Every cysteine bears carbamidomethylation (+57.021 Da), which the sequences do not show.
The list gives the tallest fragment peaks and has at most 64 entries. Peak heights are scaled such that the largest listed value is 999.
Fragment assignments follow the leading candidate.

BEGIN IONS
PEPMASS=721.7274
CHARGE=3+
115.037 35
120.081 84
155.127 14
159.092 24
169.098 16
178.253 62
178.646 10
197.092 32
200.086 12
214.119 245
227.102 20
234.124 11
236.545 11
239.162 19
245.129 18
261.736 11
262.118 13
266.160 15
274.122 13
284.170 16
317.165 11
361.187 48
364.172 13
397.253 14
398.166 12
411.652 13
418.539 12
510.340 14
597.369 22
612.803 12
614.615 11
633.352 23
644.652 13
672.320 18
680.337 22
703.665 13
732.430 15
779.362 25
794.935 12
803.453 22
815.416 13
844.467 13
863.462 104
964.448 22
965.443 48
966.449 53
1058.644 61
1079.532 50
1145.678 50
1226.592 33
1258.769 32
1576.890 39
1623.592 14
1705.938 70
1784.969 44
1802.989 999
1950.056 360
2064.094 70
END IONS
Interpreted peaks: 155.127 y1 +K[+8.0142] | 284.170 y2 +E | 397.253 y3 +L | 510.340 y4 +L | 597.369 y5 +S | 1058.644 y9 | 1145.678 y10 +S | 1258.769 y11 +L | 1576.890 y14 +NGF | 1705.938 y15 +E | 1802.989 y16 +P | 1950.056 y17 +F | 2064.094 y18 +N | 214.119 b2 +VN | 361.187 b3 +F | 266.160 y2-H2O | 844.467 y15-H2O(2+) | 1784.969 y16-H2O | 197.092 b2-NH3 | 227.102 internal PE | 234.124 internal NF-CO | 245.129 internal FP | 262.118 internal NF | 398.166 internal PENG | 120.081 imm F
Interpretation: VNFPENGFLSPDK[+8.0142]LSLLEK[+8.0142]
Confidence in the match: almost certain
Mods: a heavy SILAC label on K13 and a heavy SILAC label on K19; Share of listed intensity explained: 75%; Bond coverage: 13 of 18; Organism: Homo sapiens; Neutral mass: 2162.160 Da; Order not shown by the fragments: N6-F8, P11-L14

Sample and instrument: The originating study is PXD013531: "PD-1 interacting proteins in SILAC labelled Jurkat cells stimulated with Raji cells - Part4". The sample analysed here came from Homo sapiens. Sample details: strain: Jurkat T cells with heavy-labelled Raji B cells; material: PD-1-OST affinity-purified complexes from cell lysate; extract: Strep-Tactin affinity purification. Proteins were subjected to digestion with trypsin. The instrument used was Orbitrap Fusion Lumos. These are deconvoluted peaks, so an ion of higher charge, the precursor included, can appear at its 1+ m/z.